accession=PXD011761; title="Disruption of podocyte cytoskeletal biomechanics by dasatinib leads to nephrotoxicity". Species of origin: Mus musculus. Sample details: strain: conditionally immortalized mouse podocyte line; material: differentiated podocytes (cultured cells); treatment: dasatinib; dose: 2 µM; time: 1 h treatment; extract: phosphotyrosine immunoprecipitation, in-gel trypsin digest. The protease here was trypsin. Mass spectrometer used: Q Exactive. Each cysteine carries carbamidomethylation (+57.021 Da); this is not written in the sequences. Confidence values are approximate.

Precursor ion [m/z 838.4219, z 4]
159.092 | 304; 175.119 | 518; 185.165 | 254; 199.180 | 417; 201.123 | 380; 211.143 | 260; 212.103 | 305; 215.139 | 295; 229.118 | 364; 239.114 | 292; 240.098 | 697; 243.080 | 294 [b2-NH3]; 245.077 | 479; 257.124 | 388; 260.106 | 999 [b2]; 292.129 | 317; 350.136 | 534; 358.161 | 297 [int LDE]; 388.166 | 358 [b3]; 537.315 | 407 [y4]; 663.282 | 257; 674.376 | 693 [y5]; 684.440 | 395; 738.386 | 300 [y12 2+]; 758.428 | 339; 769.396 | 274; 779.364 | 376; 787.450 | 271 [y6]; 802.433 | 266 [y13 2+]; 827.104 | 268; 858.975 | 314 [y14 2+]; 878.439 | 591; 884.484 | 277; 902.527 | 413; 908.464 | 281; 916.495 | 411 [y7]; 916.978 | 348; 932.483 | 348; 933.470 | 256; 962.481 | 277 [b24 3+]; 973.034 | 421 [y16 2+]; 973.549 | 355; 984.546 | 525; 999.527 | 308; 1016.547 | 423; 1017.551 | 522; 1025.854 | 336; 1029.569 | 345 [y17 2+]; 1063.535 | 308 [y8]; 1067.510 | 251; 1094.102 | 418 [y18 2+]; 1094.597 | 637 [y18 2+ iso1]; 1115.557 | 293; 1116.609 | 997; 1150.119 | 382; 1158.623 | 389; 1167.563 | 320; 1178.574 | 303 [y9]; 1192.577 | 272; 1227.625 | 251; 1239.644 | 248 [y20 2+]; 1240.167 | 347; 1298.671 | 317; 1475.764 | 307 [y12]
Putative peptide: MQQQLDEYQELLDIKLALDM[+15.9949]EIHAYRK, probability 0.99
Modified residues: oxidation on M20; Calculated monoisotopic mass: 3349.6686 Da; Error: -3.0 ppm; Matched intensity: 32%; Bonds covered: 16 of 26; Protein match: Prelamin-A/C (Lmna, P48678); Residues: 352-378; Taxon: Mus musculus